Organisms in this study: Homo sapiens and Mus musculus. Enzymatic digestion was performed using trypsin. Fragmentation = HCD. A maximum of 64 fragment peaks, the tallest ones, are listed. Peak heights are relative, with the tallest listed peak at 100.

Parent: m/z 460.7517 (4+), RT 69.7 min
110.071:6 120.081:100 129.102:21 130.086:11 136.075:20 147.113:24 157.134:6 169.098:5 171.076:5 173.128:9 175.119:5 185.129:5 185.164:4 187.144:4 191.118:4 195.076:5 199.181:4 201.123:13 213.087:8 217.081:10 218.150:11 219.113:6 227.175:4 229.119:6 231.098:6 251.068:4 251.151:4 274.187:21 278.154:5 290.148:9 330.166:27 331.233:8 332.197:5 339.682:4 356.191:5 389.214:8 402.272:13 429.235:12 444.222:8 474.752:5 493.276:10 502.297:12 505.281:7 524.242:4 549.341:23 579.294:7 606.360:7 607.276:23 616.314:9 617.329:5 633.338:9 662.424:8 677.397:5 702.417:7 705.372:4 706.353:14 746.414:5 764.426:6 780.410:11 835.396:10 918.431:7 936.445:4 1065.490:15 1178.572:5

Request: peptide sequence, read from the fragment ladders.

In neutral form, the 4+ precursor at m/z 460.7517 has a mass of 1838.978 Da.

From the C-terminus, the y series, with water plus one proton (19.018) as its origin:
y1 147.113: +128.095 = K
y2 218.150: +71.037 = A
y3 331.233: +113.083 = L/I
y4 402.272: +71.039 = A
y5 549.341: +147.069 = F
y6 662.424: +113.083 = L/I
Final y -> MH+: 1177.56 = residues left unassigned

b series | from N-terminus | start H+ (1.007):
b ion 444.222: +443.215 = residues left unassigned
b ion 706.353: +262.131 = possibly V + Y
b ion 835.396: +129.043 = E
b ion 936.445: +101.049 = T
b ion 1065.490: +129.045 = E
b ion 1178.572: +113.082 = L/I

The steps fix (443.215 Da)(262.131 Da)ETELLFALAK, where a mass stands for residues that they leave open. L is written for L/I.

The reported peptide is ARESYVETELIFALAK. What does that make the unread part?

443.215 Da is ARES, whose residues add up to 443.213.
262.131 Da is YV, whose residues add up to 262.132.
Its calculated mass is 1838.978 Da, and the precursor gives 1838.978.

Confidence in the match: 0.98
Annotated peaks:
- y1 +K, 147.113
- y2 +A, 218.150
- y3 +L, 331.233
- y4 +A, 402.272
- y5 +F, 549.341
- y6 +I, 662.424
- b4, 444.222
- b6 +YV, 706.353
- b7 +E, 835.396
- b8 +T, 936.445
- b9 +E, 1065.490
- b10 +L, 1178.572
- y1-H2O, 129.102
- y1-NH3, 130.086
- y2-NH3, 201.123
- b8-H2O, 918.431
- b9-H2O^2, 524.242
- int. AL-CO, 157.134
- int. AL, 185.129
- int. FA-CO, 191.118
- int. LI-CO, 199.181
- int. ET-H2O, 213.087
- int. ES, 217.081
- int. FA, 219.113
- int. LI, 227.175
- int. VE, 229.119
- int. ET, 231.098
- int. VET, 330.166
- int. IFA, 332.197
- immonium F, 120.081
- immonium Y, 136.075
Likely also present: HILELASILDVR (3+, m/z 460.27): y1 175.119, b2 251.151, y2 274.187, y3 389.214, b4 493.276, y4 502.297, b5 606.360, b6 677.397, y6 702.417, b7 764.426